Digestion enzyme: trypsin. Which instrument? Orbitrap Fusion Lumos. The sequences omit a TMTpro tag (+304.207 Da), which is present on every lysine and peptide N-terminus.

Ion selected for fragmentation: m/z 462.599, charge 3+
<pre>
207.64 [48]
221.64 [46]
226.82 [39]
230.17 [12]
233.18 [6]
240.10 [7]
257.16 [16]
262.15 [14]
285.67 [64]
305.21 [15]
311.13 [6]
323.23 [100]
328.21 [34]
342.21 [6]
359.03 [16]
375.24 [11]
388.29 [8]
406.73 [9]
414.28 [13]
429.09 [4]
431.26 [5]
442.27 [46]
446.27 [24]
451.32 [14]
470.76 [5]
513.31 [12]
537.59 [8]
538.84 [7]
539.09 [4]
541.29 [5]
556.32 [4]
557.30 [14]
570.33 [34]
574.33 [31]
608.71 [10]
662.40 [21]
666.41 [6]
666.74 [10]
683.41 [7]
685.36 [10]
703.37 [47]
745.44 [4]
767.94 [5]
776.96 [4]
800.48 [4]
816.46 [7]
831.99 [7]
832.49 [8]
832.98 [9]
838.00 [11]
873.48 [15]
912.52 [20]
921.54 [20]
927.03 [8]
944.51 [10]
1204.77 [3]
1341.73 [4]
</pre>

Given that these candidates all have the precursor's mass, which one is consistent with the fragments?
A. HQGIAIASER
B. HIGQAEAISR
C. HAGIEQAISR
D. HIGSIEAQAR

C, peptide HAGIEQAISR. Matched b and y ions per candidate: 6 for A, 7 for B, 18 for C and 3 for D.

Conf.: 0.99
Fragment assignments: 221.64 b1++ | 257.16 b2++ | 262.15 y2+ | 285.67 b3++ | 305.21 whole tag | 342.21 b4++ | 375.24 y3+ | 406.73 b5++ | 414.28 a1+ | 442.27 b1+ | 446.27 y4+ | 470.76 b6++ | 513.31 b2+ | 556.32 y5-H2O+ | 557.30 y5-NH3+ | 570.33 b3+ | 574.33 y5+ | 683.41 b4+ | 685.36 y6-H2O+ | 703.37 y6+ | 816.46 y7+ | 873.48 y8+ | 944.51 y9+